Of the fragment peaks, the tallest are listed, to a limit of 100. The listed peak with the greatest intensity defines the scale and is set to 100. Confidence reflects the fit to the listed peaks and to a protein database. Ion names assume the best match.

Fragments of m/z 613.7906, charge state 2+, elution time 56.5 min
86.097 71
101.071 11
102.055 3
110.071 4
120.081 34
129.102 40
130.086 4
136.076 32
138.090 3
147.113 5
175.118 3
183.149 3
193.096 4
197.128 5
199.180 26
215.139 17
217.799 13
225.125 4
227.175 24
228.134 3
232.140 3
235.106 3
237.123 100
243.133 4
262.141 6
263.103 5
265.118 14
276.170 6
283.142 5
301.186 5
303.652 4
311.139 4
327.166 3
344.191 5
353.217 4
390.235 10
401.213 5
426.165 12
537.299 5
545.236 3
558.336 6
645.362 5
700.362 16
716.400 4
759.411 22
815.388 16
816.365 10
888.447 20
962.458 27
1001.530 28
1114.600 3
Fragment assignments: [(147.113, "y1"), (262.141, "y2"), (390.235, "y3"), (537.299, "y4"), (700.362, "y5"), (815.388, "y6"), (962.458, "y7"), (265.118, "b2"), (129.102, "y1-H2O"), (130.086, "y1-NH3"), (237.123, "a2"), (235.106, "FD-CO internal"), (263.103, "FD internal"), (276.170, "FK internal"), (283.142, "YF-CO internal"), (311.139, "YF internal"), (426.165, "YFD internal"), (120.081, "immonium F"), (136.076, "immonium Y")]
Candidate: TYFDYFKDK
How sure: 99%
Modified residues: none
Molecular formula: C60H79N11O17
Precursor mass error: +0.9 ppm
Intensity explained: 51%
Backbone bonds with an ion: 7 of 8
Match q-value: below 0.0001
Source protein: HlyD family efflux transporter periplasmic adaptor subunit (IGS65_006445, A0AAX1K0S8)
Observed mass: 1225.567 Da
Probably co-isolated: ILLENSGGIVGR, charge 2, m/z 614.36; its peaks: y1 175.118, b2 227.175, y2 232.140, y6 558.336, y7 645.362, y8 759.411, y9 888.447, y10 1001.530

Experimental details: Taxon: Streptococcus mutans serotype C. Experimental condition: material: cytoplasmic membrane; medium: Terleckyj defined medium; genotype: wild type. Proteins were cut into peptides with trypsin. The measurements were made on Q Exactive HF.